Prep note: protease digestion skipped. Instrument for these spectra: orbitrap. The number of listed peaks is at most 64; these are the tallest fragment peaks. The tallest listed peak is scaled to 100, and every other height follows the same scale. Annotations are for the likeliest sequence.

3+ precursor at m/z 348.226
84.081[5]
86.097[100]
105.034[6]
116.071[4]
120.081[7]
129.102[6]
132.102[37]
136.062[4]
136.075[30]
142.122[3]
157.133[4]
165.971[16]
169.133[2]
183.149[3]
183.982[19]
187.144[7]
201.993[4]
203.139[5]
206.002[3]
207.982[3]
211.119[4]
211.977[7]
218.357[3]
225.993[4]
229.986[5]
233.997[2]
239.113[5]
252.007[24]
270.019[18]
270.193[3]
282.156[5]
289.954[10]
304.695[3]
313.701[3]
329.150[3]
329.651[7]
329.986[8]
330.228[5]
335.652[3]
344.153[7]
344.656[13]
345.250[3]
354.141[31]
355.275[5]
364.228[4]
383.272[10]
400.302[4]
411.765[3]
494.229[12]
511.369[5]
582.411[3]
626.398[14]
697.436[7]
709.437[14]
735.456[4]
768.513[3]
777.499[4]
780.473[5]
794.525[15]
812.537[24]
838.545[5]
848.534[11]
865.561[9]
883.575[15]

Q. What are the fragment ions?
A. y1 +L at 132.102; y2 +A at 203.139; b2 +RL at 270.193; b3 +I at 383.272; b4 +K at 511.369; b5 +D at 626.398; b5++ at 313.701; b6++ +T at 364.228; b5-H2O++ at 304.695; b6-H2O at 709.437; b7-H2O++ at 411.765; a3 at 355.275; immonium K-NH3 at 84.081; immonium L/I at 86.097

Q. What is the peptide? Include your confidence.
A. RLIKDTLAL
Estimated probability: 0.99

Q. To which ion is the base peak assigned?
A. Ion: immonium L/I. m/z: 86.097. Corresponds to the immonium ion of leucine or isoleucine.

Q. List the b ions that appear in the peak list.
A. b2, b3, b4, b5 and b6.

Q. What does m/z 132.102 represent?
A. Assignment for m/z 132.102: y1, i.e. the last residue (L), charge 1+.

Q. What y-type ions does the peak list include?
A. y1 and y2.